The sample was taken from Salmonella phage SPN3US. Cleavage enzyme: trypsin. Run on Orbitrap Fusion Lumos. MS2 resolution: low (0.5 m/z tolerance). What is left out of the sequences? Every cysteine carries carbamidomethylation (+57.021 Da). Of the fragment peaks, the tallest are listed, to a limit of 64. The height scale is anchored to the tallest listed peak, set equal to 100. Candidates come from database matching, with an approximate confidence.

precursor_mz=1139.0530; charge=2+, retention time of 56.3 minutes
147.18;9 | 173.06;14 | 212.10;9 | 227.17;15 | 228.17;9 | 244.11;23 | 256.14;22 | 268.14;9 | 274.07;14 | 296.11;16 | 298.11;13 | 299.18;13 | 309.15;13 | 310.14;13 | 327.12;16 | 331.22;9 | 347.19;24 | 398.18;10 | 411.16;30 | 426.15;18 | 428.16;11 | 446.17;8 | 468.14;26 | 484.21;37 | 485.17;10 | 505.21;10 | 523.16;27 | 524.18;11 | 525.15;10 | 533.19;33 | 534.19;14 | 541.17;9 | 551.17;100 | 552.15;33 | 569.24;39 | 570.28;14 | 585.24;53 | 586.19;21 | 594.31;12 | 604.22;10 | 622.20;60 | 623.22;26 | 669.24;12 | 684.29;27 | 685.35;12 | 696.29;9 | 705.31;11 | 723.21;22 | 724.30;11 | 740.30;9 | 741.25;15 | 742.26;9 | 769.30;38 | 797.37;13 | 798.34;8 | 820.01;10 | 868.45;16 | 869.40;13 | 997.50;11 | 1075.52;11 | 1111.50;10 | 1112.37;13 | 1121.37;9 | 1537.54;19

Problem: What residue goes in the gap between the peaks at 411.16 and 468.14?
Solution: Gap of 56.98 observed, consistent with residue mass 57.02 for glycine (G).

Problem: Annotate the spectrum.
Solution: 147.18 = y1+ +K, 347.19 = y3+ +AE, 484.21 = y4+ +H, 585.24 = y5+ +T, 684.29 = y6+ +V, 797.37 = y7+ +L, 868.45 = y8+ +A, 997.50 = y9+ +E, 1111.50 = y10+ +N, 769.30 = y14++, 296.11 = b3+ +(pyro)-QLA, 411.16 = b4+ +D, 468.14 = b5+ +G, 569.24 = b6+ +T, 741.25 = b8+ +AT, 551.17 = b6-H2O+, 622.20 = b7-H2O+, 723.21 = b8-H2O+, 268.14 = a3+, 541.17 = a6+, 485.17 = y4+ isotope, 552.15 = b6-H2O+ isotope, 570.28 = b6+ isotope, 586.19 = y5+ isotope, 685.35 = y6+ isotope, 742.26 = b8+ isotope, 798.34 = y7+ isotope

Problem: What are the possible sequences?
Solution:
1. (pyro)-QLADGTATPEAQNEALVTHAEK | 99%

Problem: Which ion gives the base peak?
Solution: The peak at m/z 551.17 is b6-H2O+: the first 6 residues (QLADGT), charge 1+ after loss of water.